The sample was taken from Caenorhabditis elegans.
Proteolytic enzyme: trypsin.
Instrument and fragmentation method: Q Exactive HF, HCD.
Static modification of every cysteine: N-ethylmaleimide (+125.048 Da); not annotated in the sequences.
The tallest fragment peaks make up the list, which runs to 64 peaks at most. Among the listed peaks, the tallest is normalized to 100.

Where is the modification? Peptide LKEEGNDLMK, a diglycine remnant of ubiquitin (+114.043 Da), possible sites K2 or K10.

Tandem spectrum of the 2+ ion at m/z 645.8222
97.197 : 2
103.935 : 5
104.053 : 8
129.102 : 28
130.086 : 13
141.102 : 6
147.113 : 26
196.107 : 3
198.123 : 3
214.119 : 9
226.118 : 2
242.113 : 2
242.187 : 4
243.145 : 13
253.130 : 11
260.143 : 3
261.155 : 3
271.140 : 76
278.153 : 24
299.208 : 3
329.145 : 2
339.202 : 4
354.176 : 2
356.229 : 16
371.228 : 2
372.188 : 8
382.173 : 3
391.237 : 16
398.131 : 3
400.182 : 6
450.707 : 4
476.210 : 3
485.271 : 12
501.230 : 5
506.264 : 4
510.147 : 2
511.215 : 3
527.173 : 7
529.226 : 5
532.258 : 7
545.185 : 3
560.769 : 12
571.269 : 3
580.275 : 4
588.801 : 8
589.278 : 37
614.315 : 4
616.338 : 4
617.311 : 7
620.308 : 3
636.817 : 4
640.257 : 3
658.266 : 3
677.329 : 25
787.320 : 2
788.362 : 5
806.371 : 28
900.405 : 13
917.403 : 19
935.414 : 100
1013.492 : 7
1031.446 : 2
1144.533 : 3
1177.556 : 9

LK(gg)EEGNDLMK, with K2 as the site. It is K2, and not K10, that fits y1 at 147.113, y7 at 806.371 and y8 at 935.414.

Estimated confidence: 99%
Assignments: 935.414: y8 | 589.278: y9(2+) | 806.371: y7 | 129.102: y1-18 | 147.113: y1 | 677.329: y6 | 278.153: y2 | 917.403: y8-18 | 356.229: b2 | 391.237: y3 | 900.405: b7 | 130.086: y1-17 | 485.271: b3 | 1177.556: y9 | 104.053: M immonium | 372.188: K(gg)E internal | 1013.492: b8 | 400.182: GNDL internal | 788.362: y7-18 | 501.230: K(gg)EE internal | 506.264: y4 | 339.202: b2-17 | 614.315: b4 | 450.707: b7(2+) | 580.275: y9-18(2+) | 636.817: prec-18(2+) | 260.143: y2-18 | 1144.533: b9 | 620.308: y5 | 354.176: K(gg)E-18 internal